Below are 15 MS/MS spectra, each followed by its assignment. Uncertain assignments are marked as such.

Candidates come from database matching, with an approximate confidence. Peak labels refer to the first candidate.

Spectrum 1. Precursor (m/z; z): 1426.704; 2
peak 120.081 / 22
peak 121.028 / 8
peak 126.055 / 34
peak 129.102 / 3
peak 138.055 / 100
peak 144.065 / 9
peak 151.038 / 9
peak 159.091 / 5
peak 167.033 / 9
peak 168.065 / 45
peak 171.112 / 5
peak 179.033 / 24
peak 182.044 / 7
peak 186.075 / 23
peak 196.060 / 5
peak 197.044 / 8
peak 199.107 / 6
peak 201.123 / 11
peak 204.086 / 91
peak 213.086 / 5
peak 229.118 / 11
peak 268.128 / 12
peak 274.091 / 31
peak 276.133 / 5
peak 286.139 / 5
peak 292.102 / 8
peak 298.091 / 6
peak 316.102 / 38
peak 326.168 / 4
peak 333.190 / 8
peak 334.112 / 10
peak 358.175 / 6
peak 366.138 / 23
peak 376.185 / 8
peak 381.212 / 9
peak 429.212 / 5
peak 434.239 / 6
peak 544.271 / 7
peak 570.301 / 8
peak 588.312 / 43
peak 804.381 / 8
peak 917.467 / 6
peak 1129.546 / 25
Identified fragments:
333.190: y(2)
434.239: y(3)
588.312: y(5)
804.381: y(7)
917.467: y(8)
1129.546: y(10)
229.118: b(2)
376.185: b(3)
544.271: b(5)
129.102: y(1)-H2O
570.301: y(5)-H2O
358.175: b(3)-H2O
429.212: b(4)-H2O
201.123: a(2)
268.128: int(PTS-H2O)
286.139: int(PTS)
326.168: int(IPD)
120.081: imm(F)
159.091: imm(W)
Sequences that fit: {"EVFAPTSIFQDDFIIPDISEPGTWK": "90%"}
PTMs: none; Elemental formula: C134H194N28O41; Backbone bonds with an ion: 9 of 24; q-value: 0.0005

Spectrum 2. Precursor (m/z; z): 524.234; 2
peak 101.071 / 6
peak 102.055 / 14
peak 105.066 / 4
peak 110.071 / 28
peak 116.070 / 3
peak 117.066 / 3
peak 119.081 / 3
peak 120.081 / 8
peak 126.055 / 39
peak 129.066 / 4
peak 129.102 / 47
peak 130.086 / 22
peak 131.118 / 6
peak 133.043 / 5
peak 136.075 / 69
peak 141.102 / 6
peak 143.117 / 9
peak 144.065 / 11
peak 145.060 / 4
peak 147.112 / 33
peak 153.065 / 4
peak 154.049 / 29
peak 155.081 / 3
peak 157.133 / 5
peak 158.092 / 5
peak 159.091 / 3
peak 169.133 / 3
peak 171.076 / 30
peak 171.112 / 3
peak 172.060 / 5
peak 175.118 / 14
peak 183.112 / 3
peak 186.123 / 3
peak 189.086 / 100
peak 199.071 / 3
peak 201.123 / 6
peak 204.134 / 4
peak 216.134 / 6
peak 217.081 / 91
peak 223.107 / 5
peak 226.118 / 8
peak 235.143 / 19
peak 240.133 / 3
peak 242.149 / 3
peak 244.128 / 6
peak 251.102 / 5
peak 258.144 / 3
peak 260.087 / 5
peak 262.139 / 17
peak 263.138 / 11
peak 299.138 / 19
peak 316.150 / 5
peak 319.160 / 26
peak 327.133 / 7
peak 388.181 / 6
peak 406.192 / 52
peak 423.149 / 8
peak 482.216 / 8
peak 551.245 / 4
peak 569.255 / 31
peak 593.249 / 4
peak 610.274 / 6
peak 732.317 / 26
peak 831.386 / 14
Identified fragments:
147.112: y(1)
262.139: y(2)
319.160: y(3)
406.192: y(4)
569.255: y(5)
732.317: y(6)
831.386: y(7)
217.081: b(2)
316.150: b(3)
129.102: y(1)-H2O
130.086: y(1)-NH3
244.128: y(2)-H2O
388.181: y(4)-H2O
551.245: y(5)-H2O
199.071: b(2)-H2O
189.086: a(2)
117.066: int(SG-CO)
145.060: int(SG)
223.107: int(YS-CO)
235.143: int(VY-CO)
251.102: int(YS)
260.087: int(SGD)
263.138: int(VY)
299.138: int(YY-CO)
327.133: int(YY)
423.149: int(YSGD)
102.055: imm(E)
136.075: imm(Y)
Sequences that fit: {"SEVYYSGDK": "99%"}
PTMs: none; Elemental formula: C46H66N10O18; Backbone bonds with an ion: 7 of 8; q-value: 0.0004

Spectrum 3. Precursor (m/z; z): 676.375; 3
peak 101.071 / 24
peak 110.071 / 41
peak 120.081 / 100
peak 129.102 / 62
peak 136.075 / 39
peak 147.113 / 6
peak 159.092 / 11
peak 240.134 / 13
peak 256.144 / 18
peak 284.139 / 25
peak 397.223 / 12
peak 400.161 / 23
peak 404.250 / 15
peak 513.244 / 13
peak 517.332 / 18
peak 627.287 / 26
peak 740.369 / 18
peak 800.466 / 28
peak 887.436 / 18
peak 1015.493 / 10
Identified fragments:
147.113: y(1)
404.250: y(3)
517.332: y(4)
800.466: y(6)
400.161: b(3)
513.244: b(4)
627.287: b(5)
740.369: b(6)
887.436: b(7)
1015.493: b(8)
129.102: y(1)-H2O
256.144: int(PW-CO)
284.139: int(PW)
397.223: int(LPW)
101.071: imm(Q)
110.071: imm(H)
120.081: imm(F)
159.092: imm(W)
Sequences that fit: {"DFHINLFQVLPWLKEK": "99%"}
PTMs: none; Elemental formula: C99H147N23O23; Backbone bonds with an ion: 10 of 15; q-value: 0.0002

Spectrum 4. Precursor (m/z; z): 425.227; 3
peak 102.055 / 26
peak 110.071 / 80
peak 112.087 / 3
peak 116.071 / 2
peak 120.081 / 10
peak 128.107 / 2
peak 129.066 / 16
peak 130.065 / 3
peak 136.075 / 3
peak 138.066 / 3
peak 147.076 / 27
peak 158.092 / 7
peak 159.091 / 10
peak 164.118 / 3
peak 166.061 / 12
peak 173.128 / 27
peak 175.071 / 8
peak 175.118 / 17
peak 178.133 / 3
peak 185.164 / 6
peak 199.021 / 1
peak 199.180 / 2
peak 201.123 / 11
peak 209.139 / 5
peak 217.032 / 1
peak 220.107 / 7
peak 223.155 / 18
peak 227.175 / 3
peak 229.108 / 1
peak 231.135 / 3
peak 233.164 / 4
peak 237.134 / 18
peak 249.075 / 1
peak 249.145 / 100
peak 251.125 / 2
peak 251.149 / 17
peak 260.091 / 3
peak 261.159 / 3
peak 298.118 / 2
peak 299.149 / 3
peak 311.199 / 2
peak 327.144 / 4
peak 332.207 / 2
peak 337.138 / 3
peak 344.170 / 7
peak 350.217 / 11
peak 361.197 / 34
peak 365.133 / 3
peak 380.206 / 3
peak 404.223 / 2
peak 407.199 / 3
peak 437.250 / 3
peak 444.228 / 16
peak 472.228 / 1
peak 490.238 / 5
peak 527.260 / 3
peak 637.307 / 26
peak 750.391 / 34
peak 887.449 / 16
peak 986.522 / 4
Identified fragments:
175.118: y(1)
361.197: y(2)
490.238: y(3)
637.307: y(4)
750.391: y(5)
887.449: y(6)
444.228: y(6)++
986.522: y(7)
175.071: b(2)
158.092: y(1)-NH3
344.170: y(2)-NH3
472.228: y(3)-H2O
147.076: a(2)
173.128: int(SI-CO)
201.123: int(SI)
209.139: int(VH-CO)
223.155: int(HL-CO)
233.164: int(LF-CO)
237.134: int(VH)
251.149: int(HL)
261.159: int(LF)
350.217: int(IVH)
437.250: int(SIVH)
527.260: int(HLFE)
102.055: imm(E)
110.071: imm(H)
112.087: imm(R-NH3)
120.081: imm(F)
159.091: imm(W)
Sequences that fit: {"SSIVHLFEWR": "99%"}
PTMs: none; Elemental formula: C60H88N16O15; Backbone bonds with an ion: 8 of 9; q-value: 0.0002

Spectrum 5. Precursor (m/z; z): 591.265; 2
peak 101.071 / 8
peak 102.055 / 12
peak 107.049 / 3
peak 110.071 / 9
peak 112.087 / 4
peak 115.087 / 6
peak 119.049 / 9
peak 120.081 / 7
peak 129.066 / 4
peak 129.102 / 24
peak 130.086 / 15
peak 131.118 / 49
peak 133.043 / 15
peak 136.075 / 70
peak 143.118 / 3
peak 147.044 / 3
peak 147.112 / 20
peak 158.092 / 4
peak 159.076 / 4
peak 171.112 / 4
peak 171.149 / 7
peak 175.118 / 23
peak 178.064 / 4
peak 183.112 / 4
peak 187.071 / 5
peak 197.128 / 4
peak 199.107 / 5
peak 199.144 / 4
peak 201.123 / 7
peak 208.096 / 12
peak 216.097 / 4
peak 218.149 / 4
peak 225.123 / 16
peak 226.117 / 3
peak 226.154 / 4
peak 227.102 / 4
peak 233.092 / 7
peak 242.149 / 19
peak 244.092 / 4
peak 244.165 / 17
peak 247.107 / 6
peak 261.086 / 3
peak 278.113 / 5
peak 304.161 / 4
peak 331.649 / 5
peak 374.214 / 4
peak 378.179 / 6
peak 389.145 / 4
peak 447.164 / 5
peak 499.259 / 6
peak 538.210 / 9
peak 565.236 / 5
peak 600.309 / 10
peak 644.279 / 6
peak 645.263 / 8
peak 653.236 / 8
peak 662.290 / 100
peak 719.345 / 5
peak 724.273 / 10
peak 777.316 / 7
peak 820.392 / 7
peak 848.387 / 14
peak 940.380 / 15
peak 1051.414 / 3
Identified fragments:
175.118: y(1)
304.161: y(2)
565.236: y(4)
662.290: y(5)
331.649: y(5)++
777.316: y(6)
940.380: y(7)
242.149: b(2)
158.092: y(1)-NH3
447.164: y(3)-NH3
644.279: y(5)-H2O
645.263: y(5)-NH3
1051.414: y(8)-NH3
225.123: b(2)-NH3
171.112: int(PT-CO)
199.107: int(PT)
101.071: imm(Q)
102.055: imm(E)
112.087: imm(R-NH3)
133.043: imm(C(cam))
136.075: imm(Y)
Sequences that fit: {"LQYDPTC[+57.0215]ER": "99%"}
PTMs: carbamidomethylation on C7; Elemental formula: C49H76N14O18S; Backbone bonds with an ion: 6 of 8; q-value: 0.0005

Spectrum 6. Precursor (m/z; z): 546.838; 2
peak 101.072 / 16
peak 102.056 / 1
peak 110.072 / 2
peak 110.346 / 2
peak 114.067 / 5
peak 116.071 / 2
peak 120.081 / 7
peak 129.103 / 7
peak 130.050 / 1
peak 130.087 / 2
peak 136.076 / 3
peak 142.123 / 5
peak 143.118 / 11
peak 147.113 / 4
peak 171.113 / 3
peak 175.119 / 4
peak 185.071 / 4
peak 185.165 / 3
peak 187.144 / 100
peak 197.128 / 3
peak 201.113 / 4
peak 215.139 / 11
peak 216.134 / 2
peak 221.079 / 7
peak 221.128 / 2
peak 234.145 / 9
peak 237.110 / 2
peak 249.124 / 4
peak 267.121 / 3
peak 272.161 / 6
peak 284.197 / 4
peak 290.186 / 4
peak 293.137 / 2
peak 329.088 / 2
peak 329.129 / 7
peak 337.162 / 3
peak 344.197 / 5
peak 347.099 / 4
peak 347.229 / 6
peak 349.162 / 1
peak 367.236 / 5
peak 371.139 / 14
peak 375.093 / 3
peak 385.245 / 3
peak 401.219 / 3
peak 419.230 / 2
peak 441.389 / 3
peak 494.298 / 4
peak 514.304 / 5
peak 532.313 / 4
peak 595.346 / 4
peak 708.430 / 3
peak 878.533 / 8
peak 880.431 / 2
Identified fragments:
147.113: y(1)
234.145: y(2)
347.229: y(3)
494.298: y(4)
595.346: y(5)
708.430: y(6)
878.533: y(8)
215.139: b(2)
272.161: b(3)
385.245: b(4)
129.103: y(1)-H2O
130.087: y(1)-NH3
216.134: y(2)-H2O
197.128: b(2)-H2O
367.236: b(4)-H2O
187.144: a(2)
143.118: int(IG-CO)
171.113: int(IG)
221.128: int(TF-CO)
249.124: int(TF)
284.197: int(IGL)
120.081: imm(F)
Sequences that fit: {"TIGLLTFISK": "99%"}
PTMs: none; Elemental formula: C52H89N11O14; Backbone bonds with an ion: 8 of 9; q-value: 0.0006

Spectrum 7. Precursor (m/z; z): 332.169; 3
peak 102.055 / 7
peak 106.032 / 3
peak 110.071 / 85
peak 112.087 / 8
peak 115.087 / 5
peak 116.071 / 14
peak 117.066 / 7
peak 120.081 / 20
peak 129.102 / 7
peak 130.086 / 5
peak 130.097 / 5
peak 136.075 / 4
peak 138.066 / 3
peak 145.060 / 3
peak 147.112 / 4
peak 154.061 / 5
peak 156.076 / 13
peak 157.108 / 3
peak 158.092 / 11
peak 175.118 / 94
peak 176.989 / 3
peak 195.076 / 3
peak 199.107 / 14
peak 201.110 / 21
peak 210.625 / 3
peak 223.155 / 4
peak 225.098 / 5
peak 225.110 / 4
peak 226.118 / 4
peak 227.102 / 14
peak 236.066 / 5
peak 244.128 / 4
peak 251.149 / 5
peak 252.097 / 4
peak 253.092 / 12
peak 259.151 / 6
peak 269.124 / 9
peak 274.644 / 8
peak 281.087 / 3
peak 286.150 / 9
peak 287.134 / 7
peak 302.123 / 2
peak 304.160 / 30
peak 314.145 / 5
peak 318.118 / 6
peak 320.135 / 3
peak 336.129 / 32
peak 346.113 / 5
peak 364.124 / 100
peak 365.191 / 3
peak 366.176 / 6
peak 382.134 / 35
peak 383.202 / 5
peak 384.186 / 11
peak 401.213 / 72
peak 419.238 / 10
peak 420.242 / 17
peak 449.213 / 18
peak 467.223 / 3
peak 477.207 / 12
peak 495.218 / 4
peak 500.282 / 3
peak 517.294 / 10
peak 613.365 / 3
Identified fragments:
175.118: y(1)
304.160: y(2)
401.213: y(3)
201.110: y(3)++
500.282: y(4)
613.365: y(5)
382.134: b(3)
495.218: b(4)
157.108: y(1)-H2O
158.092: y(1)-NH3
286.150: y(2)-H2O
287.134: y(2)-NH3
383.202: y(3)-H2O
384.186: y(3)-NH3
364.124: b(3)-H2O
477.207: b(4)-H2O
102.055: a(1)
467.223: a(4)
199.107: int(PE-CO)
223.155: int(HL-CO)
225.098: int(DH-CO)
227.102: int(PE)
251.149: int(HL)
253.092: int(DH)
366.176: int(DHL)
110.071: imm(H)
112.087: imm(R-NH3)
Sequences that fit: {"EDHLVPER": "99%"}
PTMs: none; Elemental formula: C42H67N13O15; Backbone bonds with an ion: 5 of 7; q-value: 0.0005

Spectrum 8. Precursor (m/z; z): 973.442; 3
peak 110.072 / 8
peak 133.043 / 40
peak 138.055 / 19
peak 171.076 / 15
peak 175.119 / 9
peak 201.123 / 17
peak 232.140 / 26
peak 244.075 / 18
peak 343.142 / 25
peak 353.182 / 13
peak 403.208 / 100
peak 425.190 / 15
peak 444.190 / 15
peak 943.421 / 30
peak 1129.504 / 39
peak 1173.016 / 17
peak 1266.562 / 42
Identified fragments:
175.119: y(1)
232.140: y(2)
943.421: y(7)
1129.504: y(8)
1266.562: y(9)
201.123: b(2)
343.142: b(3)-H2O
444.190: b(4)-H2O
110.072: imm(H)
133.043: imm(C(cam))
Sequences that fit: {"LSC[+57.0215]TLSSGNIENNYVHWYQQYEGR": "90%"}
PTMs: carbamidomethylation on C3; Elemental formula: C127H184N36O42S; Backbone bonds with an ion: 6 of 23; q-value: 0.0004

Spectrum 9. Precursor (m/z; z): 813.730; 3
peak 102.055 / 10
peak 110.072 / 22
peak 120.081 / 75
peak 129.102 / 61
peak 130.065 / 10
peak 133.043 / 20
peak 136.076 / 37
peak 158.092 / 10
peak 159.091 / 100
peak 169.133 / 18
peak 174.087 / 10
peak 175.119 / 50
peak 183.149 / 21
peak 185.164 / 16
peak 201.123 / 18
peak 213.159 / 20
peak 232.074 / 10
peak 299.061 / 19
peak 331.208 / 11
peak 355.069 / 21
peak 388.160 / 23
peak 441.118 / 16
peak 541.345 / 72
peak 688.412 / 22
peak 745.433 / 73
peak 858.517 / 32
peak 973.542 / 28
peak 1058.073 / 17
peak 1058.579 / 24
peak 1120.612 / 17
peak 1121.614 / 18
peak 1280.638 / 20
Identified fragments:
175.119: y(1)
331.208: y(3)
541.345: y(5)
688.412: y(6)
745.433: y(7)
858.517: y(8)
973.542: y(9)
1120.612: y(10)
1280.638: y(11)
388.160: b(3)
158.092: y(1)-NH3
174.087: a(2)
201.123: int(TV)
232.074: int(AC[+57.0215])
102.055: imm(E)
120.081: imm(F)
133.043: imm(C(cam))
159.091: imm(W)
1121.614: y(10) 13C
Sequences that fit: {"NSWSTVEANVAC[+57.0215]FDLGFPLGVR": "90%"}
PTMs: carbamidomethylation on C12; Elemental formula: C109H163N29O33S; Backbone bonds with an ion: 10 of 21; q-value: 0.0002

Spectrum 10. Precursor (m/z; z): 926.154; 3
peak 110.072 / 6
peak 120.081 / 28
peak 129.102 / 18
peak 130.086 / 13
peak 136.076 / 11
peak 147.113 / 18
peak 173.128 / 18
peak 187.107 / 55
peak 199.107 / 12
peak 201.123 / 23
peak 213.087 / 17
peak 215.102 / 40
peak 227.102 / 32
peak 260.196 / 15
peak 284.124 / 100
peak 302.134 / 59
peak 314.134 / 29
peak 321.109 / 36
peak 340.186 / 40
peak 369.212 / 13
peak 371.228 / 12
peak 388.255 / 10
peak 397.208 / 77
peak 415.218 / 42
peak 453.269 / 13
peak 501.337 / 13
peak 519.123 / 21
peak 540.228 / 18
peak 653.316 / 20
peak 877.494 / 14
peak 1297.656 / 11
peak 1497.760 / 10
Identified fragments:
147.113: y(1)
260.196: y(2)
388.255: y(3)
501.337: y(4)
877.494: y(8)
1297.656: y(12)
1497.760: y(14)
215.102: b(2)
302.134: b(3)
415.218: b(4)
129.102: y(1)-H2O
130.086: y(1)-NH3
371.228: y(3)-NH3
284.124: b(3)-H2O
397.208: b(4)-H2O
187.107: a(2)
173.128: int(SL-CO)
199.107: int(TP)
201.123: int(SL)
213.087: int(PD)
227.102: int(PE)
314.134: int(PDT)
340.186: int(PEI)
453.269: int(PEIL)
540.228: int(PDTPE)
653.316: int(PDTPEI)
120.081: imm(F)
Sequences that fit: {"DVSLVPDTPEILSLSADFSTSTLQLK": "90%"}
PTMs: none; Elemental formula: C123H202N28O44; Backbone bonds with an ion: 10 of 25; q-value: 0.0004

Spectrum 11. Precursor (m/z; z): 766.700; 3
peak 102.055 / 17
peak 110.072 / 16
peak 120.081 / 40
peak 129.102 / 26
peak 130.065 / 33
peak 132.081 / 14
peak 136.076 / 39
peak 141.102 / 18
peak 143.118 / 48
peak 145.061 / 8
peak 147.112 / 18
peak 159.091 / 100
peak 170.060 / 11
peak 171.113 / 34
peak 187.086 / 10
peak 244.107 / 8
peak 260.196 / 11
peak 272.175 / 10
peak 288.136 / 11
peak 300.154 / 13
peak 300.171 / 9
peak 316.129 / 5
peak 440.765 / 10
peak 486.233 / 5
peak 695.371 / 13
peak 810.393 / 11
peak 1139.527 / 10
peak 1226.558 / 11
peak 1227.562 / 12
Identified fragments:
147.112: y(1)
260.196: y(2)
695.371: y(6)
810.393: y(7)
1139.527: y(11)
1226.558: y(12)
171.113: b(2)
300.154: b(3)
486.233: b(4)
129.102: y(1)-H2O
143.118: a(2)
145.061: int(SG)
272.175: int(IW-CO)
288.136: int(MGV)
300.171: int(IW)
316.129: int(EW)
102.055: imm(E)
136.076: imm(Y)
159.091: imm(W)
1227.562: y(12) 13C
Sequences that fit: {"GLEWMGVIWSGGNTDYNSALK": "55%", "GLEWMGVIWSNGGTDYNSAIK": "30%"}
Another sequence also explains some of the peaks.

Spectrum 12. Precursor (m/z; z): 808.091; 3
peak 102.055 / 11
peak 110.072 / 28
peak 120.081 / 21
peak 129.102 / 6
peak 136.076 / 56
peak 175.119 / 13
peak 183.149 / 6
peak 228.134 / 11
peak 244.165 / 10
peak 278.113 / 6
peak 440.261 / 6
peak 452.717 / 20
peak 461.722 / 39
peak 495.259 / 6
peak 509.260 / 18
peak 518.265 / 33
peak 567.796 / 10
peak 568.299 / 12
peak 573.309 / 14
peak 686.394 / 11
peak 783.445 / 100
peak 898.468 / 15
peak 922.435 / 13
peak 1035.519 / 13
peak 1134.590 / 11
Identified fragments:
175.119: y(1)
573.309: y(5)
686.394: y(6)
783.445: y(7)
898.468: y(8)
922.435: b(8)
461.722: b(8)++
1035.519: b(9)
518.265: b(9)++
1134.590: b(10)
567.796: b(10)++
452.717: b(8)-H2O++
509.260: b(9)-H2O++
102.055: a(1)
228.134: int(NL)
278.113: int(YN)
110.072: imm(H)
136.076: imm(Y)
568.299: b(10)++ 13C
Sequences that fit: {"EGAIHREEIVYNLDPLNNLGR": "90%"}
PTMs: none; Elemental formula: C105H168N32O34; Backbone bonds with an ion: 8 of 20; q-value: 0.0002

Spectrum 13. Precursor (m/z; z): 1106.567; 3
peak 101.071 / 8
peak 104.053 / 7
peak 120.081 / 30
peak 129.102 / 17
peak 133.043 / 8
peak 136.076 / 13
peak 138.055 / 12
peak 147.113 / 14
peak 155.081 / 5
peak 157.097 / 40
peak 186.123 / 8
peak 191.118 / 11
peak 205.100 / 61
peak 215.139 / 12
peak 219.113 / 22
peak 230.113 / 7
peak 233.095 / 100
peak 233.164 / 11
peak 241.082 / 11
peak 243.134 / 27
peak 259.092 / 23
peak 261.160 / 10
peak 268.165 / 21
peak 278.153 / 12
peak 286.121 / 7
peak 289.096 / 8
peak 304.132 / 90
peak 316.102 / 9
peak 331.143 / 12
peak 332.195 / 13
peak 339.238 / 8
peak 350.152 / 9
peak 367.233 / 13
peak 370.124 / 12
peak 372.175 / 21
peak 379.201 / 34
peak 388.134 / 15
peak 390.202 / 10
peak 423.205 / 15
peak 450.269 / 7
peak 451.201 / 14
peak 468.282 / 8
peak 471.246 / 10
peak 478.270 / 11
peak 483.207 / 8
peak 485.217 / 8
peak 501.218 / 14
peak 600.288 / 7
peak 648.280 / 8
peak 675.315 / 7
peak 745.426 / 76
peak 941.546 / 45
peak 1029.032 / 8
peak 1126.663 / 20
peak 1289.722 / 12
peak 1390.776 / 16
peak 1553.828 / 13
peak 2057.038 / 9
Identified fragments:
147.113: y(1)
278.153: y(2)
379.201: y(3)
478.270: y(4)
745.426: y(7)
941.546: y(9)
1126.663: y(11)
1289.722: y(12)
1390.776: y(13)
1553.828: y(14)
233.095: b(2)
304.132: b(3)
451.201: b(4)
129.102: y(1)-H2O
286.121: b(3)-H2O
675.315: b(6)-H2O
205.100: a(2)
423.205: a(4)
155.081: int(PG)
186.123: int(GK)
191.118: int(AF-CO)
215.139: int(LE-CO)
219.113: int(AF)
233.164: int(FL-CO)
241.082: int(EE-H2O)
243.134: int(LE)
259.092: int(EE)
261.160: int(FL)
268.165: int(PGL)
289.096: int(AC[+57.0215]G)
331.143: int(C[+57.0215]GL)
332.195: int(AFL)
350.152: int(MAF)
367.233: int(VPGL)
370.124: int(EEE-H2O)
372.175: int(LEE)
388.134: int(EEE)
390.202: int(FLE)
468.282: int(PGLVT)
471.246: int(EELV)
501.218: int(LEEE)
104.053: imm(M)
120.081: imm(F)
133.043: imm(C(cam))
136.076: imm(Y)
Sequences that fit: {"TMAFLEEELVVTAC[+57.0215]GLYTYGKPVPGLVTMK": "90%"}
PTMs: carbamidomethylation on C14; Elemental formula: C151H241N33O44S3; Backbone bonds with an ion: 13 of 29; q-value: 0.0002

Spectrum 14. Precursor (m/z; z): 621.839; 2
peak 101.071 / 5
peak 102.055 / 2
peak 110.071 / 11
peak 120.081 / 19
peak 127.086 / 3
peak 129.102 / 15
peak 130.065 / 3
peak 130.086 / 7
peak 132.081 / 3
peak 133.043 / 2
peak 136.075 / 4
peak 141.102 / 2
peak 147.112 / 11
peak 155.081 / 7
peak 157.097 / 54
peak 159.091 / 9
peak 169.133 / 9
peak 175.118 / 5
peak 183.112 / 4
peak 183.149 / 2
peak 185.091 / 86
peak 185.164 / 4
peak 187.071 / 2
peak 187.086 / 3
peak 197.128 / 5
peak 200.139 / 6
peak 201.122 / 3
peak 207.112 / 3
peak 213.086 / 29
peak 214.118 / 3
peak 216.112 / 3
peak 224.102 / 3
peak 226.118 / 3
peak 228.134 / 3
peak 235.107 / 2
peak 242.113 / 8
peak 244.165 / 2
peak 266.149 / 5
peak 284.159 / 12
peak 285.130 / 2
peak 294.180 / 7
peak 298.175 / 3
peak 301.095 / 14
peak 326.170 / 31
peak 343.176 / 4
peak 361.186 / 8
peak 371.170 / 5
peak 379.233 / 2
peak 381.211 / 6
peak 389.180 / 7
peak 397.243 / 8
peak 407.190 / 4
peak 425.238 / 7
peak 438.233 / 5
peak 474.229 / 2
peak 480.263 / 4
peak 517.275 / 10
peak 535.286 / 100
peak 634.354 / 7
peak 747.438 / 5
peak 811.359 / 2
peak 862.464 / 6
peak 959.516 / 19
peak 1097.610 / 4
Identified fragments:
147.112: y(1)
294.180: y(2)
438.233: y(4)
535.286: y(5)
634.354: y(6)
747.438: y(7)
959.516: y(9)
480.263: y(9)++
185.091: b(2)
284.159: b(3)
381.211: b(4)
862.464: b(9)
129.102: y(1)-H2O
130.086: y(1)-NH3
517.275: y(5)-H2O
266.149: b(3)-H2O
157.097: a(2)
127.086: int(PG-CO)
155.081: int(PG)
169.133: int(PV-CO)
197.128: int(PV)
207.112: int(SF-CO)
213.086: int(PD)
224.102: int(PGS-H2O)
235.107: int(SF)
242.113: int(PGS)
326.170: int(PDL)
389.180: int(PGSF)
425.238: int(VPDL)
120.081: imm(F)
Sequences that fit: {"SPVPDLVPGSFK": "99%"}
PTMs: none; Elemental formula: C58H91N13O17; Backbone bonds with an ion: 10 of 11; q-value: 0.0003

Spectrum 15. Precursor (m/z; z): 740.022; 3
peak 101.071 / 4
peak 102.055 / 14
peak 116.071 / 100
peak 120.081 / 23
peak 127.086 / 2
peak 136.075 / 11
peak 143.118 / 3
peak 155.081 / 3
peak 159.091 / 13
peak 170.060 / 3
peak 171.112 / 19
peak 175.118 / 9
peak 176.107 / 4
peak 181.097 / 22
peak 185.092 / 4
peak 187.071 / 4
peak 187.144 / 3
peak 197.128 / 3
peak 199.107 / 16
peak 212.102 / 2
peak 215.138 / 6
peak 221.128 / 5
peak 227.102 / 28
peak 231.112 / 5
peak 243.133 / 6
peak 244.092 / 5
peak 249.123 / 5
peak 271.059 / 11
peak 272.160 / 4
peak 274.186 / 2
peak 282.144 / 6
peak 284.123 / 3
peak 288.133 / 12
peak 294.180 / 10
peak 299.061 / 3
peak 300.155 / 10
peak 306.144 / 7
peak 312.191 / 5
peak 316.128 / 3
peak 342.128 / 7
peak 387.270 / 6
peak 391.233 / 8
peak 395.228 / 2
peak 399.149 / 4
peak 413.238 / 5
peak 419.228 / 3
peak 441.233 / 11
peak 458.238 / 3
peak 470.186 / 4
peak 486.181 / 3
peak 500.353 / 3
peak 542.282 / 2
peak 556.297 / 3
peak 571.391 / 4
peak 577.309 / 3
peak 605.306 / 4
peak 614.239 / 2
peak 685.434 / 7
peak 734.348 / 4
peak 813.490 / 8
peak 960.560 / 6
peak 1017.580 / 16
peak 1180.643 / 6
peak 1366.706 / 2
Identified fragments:
116.071: y(1)
556.297: y(5)
249.123: b(2)
306.144: b(3)
419.228: b(4)
605.306: b(5)
734.348: b(6)
227.102: y(2)-H2O
441.233: y(4)-H2O
231.112: b(2)-H2O
288.133: b(3)-H2O
221.128: a(2)
391.233: a(4)
577.309: a(5)
127.086: int(GP-CO)
143.118: int(GL-CO)
155.081: int(GP)
171.112: int(GL)
181.097: int(TP-H2O)
187.144: int(LT-CO)
197.128: int(LT-H2O)
199.107: int(TP)
215.138: int(LT)
243.133: int(LE)
244.092: int(DQ)
272.160: int(TGL)
282.144: int(TTP-H2O)
284.123: int(GPE)
294.180: int(PTL-H2O)
300.155: int(TTP)
312.191: int(PTL)
316.128: int(WE)
342.128: int(PED)
399.149: int(GPED)
413.238: int(LTTP)
458.238: int(TGLW)
470.186: int(PEDQ)
101.071: imm(Q)
102.055: imm(E)
120.081: imm(F)
159.091: imm(W)
Sequences that fit: {"FTGLWESGPEDQLTTPTLEP": "90%"}
PTMs: none; Elemental formula: C100H148N22O35; Backbone bonds with an ion: 7 of 19; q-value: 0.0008

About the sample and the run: The sample originates from Rattus norvegicus. The digestion used trypsin.